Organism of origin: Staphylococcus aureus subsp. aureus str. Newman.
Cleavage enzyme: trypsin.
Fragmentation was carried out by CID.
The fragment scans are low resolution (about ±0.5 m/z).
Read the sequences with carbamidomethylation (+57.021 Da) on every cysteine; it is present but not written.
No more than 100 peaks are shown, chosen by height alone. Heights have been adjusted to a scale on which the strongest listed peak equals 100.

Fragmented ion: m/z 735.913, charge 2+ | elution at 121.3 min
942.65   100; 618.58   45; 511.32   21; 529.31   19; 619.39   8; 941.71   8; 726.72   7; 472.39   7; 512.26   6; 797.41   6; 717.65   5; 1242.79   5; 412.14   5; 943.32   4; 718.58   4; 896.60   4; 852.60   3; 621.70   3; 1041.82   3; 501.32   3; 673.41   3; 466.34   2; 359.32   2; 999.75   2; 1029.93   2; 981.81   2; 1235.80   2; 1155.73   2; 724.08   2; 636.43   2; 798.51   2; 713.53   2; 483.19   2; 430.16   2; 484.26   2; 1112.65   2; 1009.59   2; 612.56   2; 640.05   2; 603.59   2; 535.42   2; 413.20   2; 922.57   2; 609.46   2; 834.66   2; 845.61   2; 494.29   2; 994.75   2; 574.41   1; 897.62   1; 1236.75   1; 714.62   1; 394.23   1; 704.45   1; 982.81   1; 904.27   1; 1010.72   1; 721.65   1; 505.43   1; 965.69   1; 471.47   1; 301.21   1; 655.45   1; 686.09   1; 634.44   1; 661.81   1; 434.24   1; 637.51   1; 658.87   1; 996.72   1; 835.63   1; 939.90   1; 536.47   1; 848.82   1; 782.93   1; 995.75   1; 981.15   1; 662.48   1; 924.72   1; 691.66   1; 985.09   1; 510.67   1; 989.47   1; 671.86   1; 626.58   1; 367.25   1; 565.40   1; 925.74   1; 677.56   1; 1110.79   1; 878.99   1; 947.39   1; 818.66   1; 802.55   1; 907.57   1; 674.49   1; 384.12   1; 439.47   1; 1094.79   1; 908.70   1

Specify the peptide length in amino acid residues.
13 residues.

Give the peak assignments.
359.32 y3+ | 412.14 b4-H2O+ | 413.20 b4-H2O+ M+1 | 472.39 y4+ | 501.32 a5+ | 511.32 b5-H2O+ | 529.31 b5+ | 852.60 b8+ | 942.65 y8+ | 999.75 b9+ | 1041.82 y9+ | 1242.79 y11+

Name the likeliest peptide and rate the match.
EVSNVPILFLSSR[+10.0083] (99%)

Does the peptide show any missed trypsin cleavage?
It has none.

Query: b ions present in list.
b5, b8 and b9.